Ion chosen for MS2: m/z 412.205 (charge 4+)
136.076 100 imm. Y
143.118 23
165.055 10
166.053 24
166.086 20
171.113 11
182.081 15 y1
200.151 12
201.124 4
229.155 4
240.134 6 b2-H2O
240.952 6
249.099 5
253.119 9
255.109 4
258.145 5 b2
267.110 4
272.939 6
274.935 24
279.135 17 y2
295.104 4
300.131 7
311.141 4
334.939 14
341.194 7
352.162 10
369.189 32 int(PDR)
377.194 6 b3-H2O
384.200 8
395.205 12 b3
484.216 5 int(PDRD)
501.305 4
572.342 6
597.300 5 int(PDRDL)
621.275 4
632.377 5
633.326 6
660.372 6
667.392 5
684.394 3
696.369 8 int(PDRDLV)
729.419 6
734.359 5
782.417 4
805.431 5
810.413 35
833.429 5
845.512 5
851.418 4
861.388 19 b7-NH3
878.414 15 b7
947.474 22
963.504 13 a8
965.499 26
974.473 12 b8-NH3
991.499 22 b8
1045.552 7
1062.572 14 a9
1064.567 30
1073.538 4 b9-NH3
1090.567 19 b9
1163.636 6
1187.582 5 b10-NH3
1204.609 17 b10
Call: KEHPDRDLVNYPY, probability 99%
Explained intensity: 45%
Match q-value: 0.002
Species: Caenorhabditis elegans
Precursor neutral mass: 1644.791 Da

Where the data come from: Organism(s): Caenorhabditis elegans. The peptides come from proteins digested with chymotrypsin.